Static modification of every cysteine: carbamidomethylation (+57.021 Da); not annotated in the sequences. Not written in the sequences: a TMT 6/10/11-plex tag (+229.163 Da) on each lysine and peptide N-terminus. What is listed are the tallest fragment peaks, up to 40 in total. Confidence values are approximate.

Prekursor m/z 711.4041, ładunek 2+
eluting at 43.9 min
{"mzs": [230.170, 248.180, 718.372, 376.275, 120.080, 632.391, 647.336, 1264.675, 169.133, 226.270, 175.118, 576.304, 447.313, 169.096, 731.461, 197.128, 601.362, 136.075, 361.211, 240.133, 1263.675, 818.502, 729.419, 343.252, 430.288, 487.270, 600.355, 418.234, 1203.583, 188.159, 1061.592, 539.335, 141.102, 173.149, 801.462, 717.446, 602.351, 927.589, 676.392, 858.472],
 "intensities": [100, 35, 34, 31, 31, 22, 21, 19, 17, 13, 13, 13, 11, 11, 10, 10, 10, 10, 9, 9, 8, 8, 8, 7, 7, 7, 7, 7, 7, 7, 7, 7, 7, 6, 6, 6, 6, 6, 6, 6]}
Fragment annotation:
m/z 376.275: y_1 +K
m/z 717.446: y_6
m/z 818.502: y_7 +T
m/z 1061.592: y_9 +GW
m/z 361.211: b_1 +M
m/z 418.234: b_2 +G
m/z 801.462: y_7-NH3
m/z 230.170: cleaved tag
Potential peptides:
- MGWTGGGLGK	90%
Formula: C58[13C]8H106N14[15N]2O16S
Theoretical neutral mass: 1420.7903 Da
Backbone bonds with an ion: 5 of 9
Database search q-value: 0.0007
Protein: NF-kappa-B-repressing factor (NKRF, O15226)
Taxon: Homo sapiens

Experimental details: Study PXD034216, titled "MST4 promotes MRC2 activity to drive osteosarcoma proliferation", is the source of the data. Sample: Homo sapiens. Sample details: strain: SaOS-2; material: osteosarcoma cells; tmt mix: MST4 overexpression and empty vector control, three replicates each. The sample was digested using trypsin. Instrument and fragmentation method: Orbitrap Fusion, HCD.